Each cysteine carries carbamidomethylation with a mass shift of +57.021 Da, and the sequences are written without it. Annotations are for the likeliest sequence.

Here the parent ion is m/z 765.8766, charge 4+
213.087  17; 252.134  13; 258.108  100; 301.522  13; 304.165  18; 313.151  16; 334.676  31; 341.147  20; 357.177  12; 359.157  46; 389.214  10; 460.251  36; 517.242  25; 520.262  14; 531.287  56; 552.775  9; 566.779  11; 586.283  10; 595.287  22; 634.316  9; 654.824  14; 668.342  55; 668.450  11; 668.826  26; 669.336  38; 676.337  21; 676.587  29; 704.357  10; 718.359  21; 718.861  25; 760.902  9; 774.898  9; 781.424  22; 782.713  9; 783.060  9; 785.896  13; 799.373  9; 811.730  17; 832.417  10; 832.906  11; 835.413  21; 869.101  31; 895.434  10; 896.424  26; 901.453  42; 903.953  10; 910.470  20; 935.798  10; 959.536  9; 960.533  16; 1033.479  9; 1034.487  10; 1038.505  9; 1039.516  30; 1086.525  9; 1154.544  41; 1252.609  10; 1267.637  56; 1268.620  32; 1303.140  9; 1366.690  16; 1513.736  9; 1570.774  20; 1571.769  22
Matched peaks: 389.214 [y3 +VDR]; 460.251 [y4 +A]; 531.287 [y5 +A]; 668.342 [y6 +H]; 334.676 [y6^2]; 781.424 [y7 +L]; 910.470 [y8 +E]; 304.165 [y8^3]; 1039.516 [y9 +E]; 520.262 [y9^2]; 1154.544 [y10 +D]; 1267.637 [y11 +L]; 634.316 [y11^2]; 1366.690 [y12 +V]; 1513.736 [y13 +F]; 1570.774 [y14 +G]; 785.896 [y14^2]; 903.953 [y16^2 +HV]; 1038.505 [y19^2 +PGD]; 782.713 [y22^3 +GGR]; 811.730 [y23^3 +S]; 1252.609 [y24^2 +A]; 835.413 [y24^3]; 1303.140 [y25^2 +T]; 869.101 [y25^3]; 901.453 [y26^3 +P]; 258.108 [b3 +DAA]; 359.157 [b4 +T]; 895.434 [y16-NH3^2]; 341.147 [b4-H2O]; 357.177 [int(PTAS)]; 1571.769 [y14+i]
Interpretation: DAATPTASGGRPGDHVGFVLDEELHAAVDR, high
Precursor neutral mass: 3059.477 Da; Termini: one end was not made by the enzyme

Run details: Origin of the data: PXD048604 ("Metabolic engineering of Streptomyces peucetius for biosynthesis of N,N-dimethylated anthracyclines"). The biological source of the sample is Streptomyces peucetius subsp. caesius. The protein sample was treated with trypsin for digestion. Mass spectrometer: Q Exactive HF. Fragmentation method: HCD.